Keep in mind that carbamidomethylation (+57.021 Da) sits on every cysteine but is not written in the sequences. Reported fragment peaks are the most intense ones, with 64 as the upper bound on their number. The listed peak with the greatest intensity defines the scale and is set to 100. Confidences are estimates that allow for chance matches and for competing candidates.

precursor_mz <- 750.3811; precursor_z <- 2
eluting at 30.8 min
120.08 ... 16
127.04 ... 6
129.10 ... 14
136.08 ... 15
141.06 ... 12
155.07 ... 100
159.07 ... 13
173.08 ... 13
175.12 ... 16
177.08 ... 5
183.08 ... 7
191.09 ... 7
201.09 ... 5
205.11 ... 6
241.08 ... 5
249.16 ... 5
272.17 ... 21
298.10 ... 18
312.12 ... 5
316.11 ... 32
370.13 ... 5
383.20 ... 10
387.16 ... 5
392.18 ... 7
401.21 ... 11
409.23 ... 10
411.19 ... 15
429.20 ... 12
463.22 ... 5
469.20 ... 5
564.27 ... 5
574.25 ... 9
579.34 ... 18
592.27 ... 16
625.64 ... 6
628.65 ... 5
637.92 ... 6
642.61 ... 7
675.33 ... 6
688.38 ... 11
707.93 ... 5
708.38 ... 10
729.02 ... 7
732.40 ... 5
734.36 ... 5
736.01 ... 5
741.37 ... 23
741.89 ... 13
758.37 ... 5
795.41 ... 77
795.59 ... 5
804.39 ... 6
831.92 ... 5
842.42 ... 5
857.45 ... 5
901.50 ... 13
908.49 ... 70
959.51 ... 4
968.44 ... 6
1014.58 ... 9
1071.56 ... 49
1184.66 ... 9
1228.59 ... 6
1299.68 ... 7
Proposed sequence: QADLYISEGLHPR at M+1 - highly likely
PTMs: none
Molecular formula: C66H103N19O21
Monoisotopic mass: 1497.7576 Da
Matched intensity: 45%
Cleavages seen: 10 of 12
Neutral mass: 1498.748 Da (M+1 peak)
Identified fragments: 175.12: y_1, 272.17: y_2, 409.23: y_3, 579.34: y_5, 708.38: y_6, 795.41: y_7, 908.49: y_8, 1071.56: y_9, 1184.66: y_10, 1299.68: y_11, 183.08: b_2-17, 298.10: b_3-17, 411.19: b_4-17, 574.25: b_5-17, 741.37: precursor-17^2, 392.18: int(DLY), 463.22: int(ADLY), 136.08: immonium Y

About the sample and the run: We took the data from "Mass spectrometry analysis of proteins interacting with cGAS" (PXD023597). The sample material stems from Homo sapiens. Experimental condition: strain: HEK293A; material: cell lysate immunoprecipitate; extract: S-protein agarose pull-down, SDS-PAGE gel slices, trypsin digest. Proteins were proteolysed with trypsin. Tandem mass spectra were obtained on LTQ Orbitrap Elite by means of HCD fragmentation.